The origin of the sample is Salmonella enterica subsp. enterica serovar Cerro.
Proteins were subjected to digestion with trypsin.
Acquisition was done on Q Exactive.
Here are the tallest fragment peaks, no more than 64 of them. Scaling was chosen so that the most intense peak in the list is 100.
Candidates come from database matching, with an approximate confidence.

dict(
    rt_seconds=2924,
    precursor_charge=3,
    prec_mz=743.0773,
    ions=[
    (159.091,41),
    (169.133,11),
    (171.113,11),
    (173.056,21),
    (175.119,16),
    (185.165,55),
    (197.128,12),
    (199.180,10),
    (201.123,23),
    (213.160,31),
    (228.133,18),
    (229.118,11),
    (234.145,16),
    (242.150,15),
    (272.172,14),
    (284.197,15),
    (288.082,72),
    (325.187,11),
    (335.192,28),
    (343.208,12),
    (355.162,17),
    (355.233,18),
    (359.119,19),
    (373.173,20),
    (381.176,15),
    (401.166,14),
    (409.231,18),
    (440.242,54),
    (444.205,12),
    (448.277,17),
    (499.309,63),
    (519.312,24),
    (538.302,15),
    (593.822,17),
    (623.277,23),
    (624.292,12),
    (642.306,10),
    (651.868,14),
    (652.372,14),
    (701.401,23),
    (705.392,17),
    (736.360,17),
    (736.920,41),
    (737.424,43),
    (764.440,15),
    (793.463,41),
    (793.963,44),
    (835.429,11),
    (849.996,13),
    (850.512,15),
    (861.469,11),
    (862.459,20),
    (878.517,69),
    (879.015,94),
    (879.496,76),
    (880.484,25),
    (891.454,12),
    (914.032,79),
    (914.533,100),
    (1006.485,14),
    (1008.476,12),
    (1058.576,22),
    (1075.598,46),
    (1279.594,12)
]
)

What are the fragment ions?
169.133  int(PV-CO)
171.113  int(GL)
173.056  b2
175.119  y1
197.128  int(PV)
201.123  int(DI-CO)
228.133  int(VQ)
229.118  int(DI)
242.150  int(IAG)
272.172  y2
284.197  int(GLL)
288.082  b3
325.187  int(VQP)
355.162  int(PADA)
355.233  int(IAGL)
373.173  a4
381.176  int(PPAD)
401.166  b4
440.242  y8++
499.309  y4
538.302  y10++
593.822  y11-NH3++
624.292  b7-H2O
642.306  b7
651.868  y12++
652.372  y12++ isotope
701.401  y13++
736.920  y14++
737.424  y14++ isotope
793.463  y15++
793.963  y15++ isotope
849.996  y16++
861.469  y8-H2O
862.459  y8-NH3
878.517  y17++
879.015  y17++ isotope
914.032  y18++
914.533  y18++ isotope
1058.576  y10-NH3
1075.598  y10

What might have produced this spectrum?
GDDIAGLLAVVQPVPPADARPR, 99%
Probable second peptide in the scan: VLIDEHQLSWDDAWAITSK (3+), giving b2 213.160, y2 234.145, y3 335.192, y4 448.277, y5 519.312, y6 705.392, b7 835.429, y8 891.454, y9 1006.485, y11 1279.594